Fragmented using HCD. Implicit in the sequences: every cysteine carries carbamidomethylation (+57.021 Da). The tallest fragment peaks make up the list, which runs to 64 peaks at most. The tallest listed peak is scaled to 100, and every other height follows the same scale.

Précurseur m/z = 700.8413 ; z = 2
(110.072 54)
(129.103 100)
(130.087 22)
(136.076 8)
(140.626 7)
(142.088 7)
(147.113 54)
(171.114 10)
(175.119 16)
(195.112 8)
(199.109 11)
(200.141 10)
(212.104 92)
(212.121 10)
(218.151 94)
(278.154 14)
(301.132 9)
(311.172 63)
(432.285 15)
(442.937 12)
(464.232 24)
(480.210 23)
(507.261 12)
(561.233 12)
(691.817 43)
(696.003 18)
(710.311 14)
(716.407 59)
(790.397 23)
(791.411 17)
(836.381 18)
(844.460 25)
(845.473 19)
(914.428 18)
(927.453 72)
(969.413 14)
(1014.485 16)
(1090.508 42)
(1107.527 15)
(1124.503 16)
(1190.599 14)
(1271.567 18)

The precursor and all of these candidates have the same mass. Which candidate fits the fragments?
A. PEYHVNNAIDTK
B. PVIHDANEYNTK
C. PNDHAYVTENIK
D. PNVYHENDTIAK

Answer: D
Per candidate, the matched b and y ions number 1 for A, 1 for B, 2 for C and 10 for D.

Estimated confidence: high
Annotation:
147.113 y1
218.151 y2
432.285 y4
790.397 y7
927.453 y8
464.232 y8^2
1090.508 y9
212.104 b2
311.172 b3
969.413 b8
129.103 y1-H2O
130.087 y1-NH3
200.141 y2-H2O
836.381 b7-H2O
301.132 YH internal
110.072 imm H
136.076 imm Y